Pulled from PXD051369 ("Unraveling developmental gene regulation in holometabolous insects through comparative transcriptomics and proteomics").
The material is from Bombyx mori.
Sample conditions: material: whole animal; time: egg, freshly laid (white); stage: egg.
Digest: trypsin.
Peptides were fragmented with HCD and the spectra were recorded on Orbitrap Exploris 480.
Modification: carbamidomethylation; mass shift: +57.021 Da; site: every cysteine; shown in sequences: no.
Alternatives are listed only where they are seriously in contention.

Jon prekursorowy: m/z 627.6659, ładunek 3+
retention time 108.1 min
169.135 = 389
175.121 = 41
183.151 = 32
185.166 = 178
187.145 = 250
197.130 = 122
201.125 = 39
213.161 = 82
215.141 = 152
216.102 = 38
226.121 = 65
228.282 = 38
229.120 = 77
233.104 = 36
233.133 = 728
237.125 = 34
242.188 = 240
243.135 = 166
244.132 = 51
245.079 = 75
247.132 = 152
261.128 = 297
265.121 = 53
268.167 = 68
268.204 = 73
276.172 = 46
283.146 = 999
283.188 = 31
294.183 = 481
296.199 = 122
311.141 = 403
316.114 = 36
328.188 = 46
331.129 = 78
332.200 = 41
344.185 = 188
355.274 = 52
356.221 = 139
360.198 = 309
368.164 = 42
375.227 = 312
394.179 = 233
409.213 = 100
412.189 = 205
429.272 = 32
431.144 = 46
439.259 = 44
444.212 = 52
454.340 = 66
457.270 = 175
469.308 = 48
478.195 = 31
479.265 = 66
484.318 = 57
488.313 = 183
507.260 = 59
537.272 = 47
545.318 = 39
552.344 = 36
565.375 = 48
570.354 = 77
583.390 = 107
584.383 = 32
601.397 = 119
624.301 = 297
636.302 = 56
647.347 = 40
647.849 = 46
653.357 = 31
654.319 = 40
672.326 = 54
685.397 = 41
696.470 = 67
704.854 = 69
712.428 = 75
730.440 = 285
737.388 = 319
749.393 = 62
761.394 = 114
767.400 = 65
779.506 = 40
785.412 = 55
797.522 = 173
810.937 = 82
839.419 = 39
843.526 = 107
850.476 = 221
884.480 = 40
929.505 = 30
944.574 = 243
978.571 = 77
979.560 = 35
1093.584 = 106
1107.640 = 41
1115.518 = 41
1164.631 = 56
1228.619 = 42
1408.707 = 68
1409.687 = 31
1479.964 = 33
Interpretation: M[+15.9949]LVLDEADKLLSQDFK
Reliability: near certain
Molecular formula: C83H137N19O28S | Theoretical neutral mass: 1879.9601 Da | Bonds covered: 13 of 15 | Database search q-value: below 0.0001 | Observed mass: 1879.976 Da
Ion assignments:
m/z 294.183: y2
m/z 409.213: y3
m/z 537.272: y4
m/z 624.301: y5
m/z 737.388: y6
m/z 850.476: y7
m/z 978.571: y8
m/z 1093.584: y9
m/z 1164.631: y10
m/z 647.347: y11^2
m/z 1408.707: y12
m/z 704.854: y12^2
m/z 761.394: y13^2
m/z 810.937: y14^2
m/z 261.128: b2
m/z 360.198: b3
m/z 276.172: y2-H2O
m/z 197.130: b2-CH4SO
m/z 296.199: b3-CH4SO
m/z 653.357: b6-CH4SO
m/z 839.419: b8-CH4SO
m/z 507.260: b9-H2O^2
m/z 785.412: b14-H2O^2
m/z 233.133: a2
m/z 332.200: a3
m/z 316.114: int DEA
m/z 328.188: int VLD
m/z 331.129: int SQD
m/z 355.274: int KLL
m/z 431.144: int DEAD
m/z 444.212: int EADK
m/z 478.195: int SQDF
m/z 647.849: y11^2 iso1